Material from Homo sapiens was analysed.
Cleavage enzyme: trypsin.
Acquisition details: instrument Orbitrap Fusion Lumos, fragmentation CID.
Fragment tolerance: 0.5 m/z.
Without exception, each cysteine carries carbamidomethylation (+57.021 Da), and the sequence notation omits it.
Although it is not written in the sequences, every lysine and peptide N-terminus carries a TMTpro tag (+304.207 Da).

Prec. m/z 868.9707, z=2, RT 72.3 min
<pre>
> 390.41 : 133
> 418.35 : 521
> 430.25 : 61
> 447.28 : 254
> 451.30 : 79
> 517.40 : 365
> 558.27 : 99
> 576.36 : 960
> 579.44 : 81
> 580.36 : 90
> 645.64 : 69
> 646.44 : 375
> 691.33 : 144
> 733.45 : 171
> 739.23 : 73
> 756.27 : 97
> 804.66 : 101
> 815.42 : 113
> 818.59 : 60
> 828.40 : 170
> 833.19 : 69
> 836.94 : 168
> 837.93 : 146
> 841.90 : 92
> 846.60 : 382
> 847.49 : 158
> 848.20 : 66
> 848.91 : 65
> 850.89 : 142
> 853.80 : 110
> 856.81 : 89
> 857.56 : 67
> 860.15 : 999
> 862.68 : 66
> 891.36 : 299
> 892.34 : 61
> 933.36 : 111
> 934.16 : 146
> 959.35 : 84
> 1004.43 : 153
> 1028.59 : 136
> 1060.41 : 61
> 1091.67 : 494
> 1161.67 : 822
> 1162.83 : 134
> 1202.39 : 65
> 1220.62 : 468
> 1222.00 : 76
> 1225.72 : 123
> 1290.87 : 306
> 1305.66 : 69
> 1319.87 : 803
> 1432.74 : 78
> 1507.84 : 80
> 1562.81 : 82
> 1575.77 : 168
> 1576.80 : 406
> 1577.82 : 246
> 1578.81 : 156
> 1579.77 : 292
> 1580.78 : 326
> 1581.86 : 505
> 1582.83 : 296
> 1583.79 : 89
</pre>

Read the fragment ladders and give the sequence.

The precursor m/z of 868.9707 at charge 2+ translates to a neutral mass of 1735.927 Da.

Reading the y ions from the C-terminus, with water plus a proton (19.018) as the start:
y? 447.28: +428.26 = a stretch of undetermined residues
y? 576.36: +129.08 = E
y? 691.33: +114.97 = D
y? 891.36: +200.03 = tentatively A + E, or L/I + S, or T + V, order unknown
y? 1004.43: +113.07 = L/I
y? 1091.67: +87.24 = S
y? 1220.62: +128.95 = E
y? 1319.87: +99.25 = V
Beyond the last y ion, up to the whole peptide (MH+): 417.06 = L/I with the terminal +304.21

b series, read from the N-terminus, starting from a proton (1.007):
b1 418.35: +417.34 = L/I with the terminal +304.21
b2 517.40: +99.05 = V
b3 646.44: +129.04 = E
b4 733.45: +87.01 = S
b5 846.60: +113.15 = L/I
b? 1161.67: +315.07 = tentatively E + W, order unknown
b? 1290.87: +129.20 = E
b? 1562.81: +271.94 = a stretch of undetermined residues
Last b ion to MH+ minus water: 156.11 = R

Putting the steps together: LVESL[200.03]DE[271.94]R. This is not a full sequence. L = Leu or Ile.

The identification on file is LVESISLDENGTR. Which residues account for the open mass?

200.03 Da is SL, whose residues add up to 200.116.
271.94 Da is NGT, whose residues add up to 272.112.
Calculated mass 1735.928 Da; observed 1735.927 Da.

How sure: firm, 99%
Fragment annotation: a1 at 390.41 | b1 at 418.35 | y4-NH3 at 430.25 | y4 at 447.28 | b2 at 517.40 | y5-H2O at 558.27 | y5 at 576.36 | b3 at 646.44 | y6 at 691.33 | b4 at 733.45 | a5 at 818.59 | b5 at 846.60 | b5+i at 847.49 | parent-H2O^2 at 860.15 | y8 at 891.36 | y8+i at 892.34 | y9 at 1004.43 | b7-H2O at 1028.59 | y10 at 1091.67 | b8 at 1161.67 | b8+i at 1162.83 | y11 at 1220.62 | b9 at 1290.87 | y12 at 1319.87 | b12 at 1562.81